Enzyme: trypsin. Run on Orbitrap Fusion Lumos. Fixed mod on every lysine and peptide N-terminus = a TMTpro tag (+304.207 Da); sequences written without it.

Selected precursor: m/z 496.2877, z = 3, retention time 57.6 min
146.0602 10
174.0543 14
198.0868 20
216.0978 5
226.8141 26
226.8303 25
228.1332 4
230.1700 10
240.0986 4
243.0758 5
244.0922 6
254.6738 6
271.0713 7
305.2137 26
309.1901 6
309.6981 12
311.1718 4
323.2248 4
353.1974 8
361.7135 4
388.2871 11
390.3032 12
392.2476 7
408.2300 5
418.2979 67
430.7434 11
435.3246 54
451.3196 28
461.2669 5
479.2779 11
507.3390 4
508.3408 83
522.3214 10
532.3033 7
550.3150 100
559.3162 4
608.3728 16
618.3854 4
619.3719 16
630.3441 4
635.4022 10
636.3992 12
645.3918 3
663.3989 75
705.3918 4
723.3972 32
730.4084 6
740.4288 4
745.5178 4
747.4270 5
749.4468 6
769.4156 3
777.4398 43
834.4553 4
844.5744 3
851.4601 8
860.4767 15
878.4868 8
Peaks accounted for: 451.3196 -> y1, 508.3408 -> y2, 254.6738 -> y2(2+), 636.3992 -> y3, 418.2979 -> b1, 608.3728 -> b2, 723.3972 -> b3, 851.4601 -> b4, 618.3854 -> y3-H2O, 619.3719 -> y3-NH3, 747.4270 -> y4-NH3, 705.3918 -> b3-H2O, 390.3032 -> a1, 305.2137 -> whole tag
Call: LW(+3.99)DQQGK, 90%
Theoretical neutral mass: 1485.8437 Da
Error: -1.6 ppm
Share of listed intensity explained: 35%
Backbone bonds with an ion: 6 of 6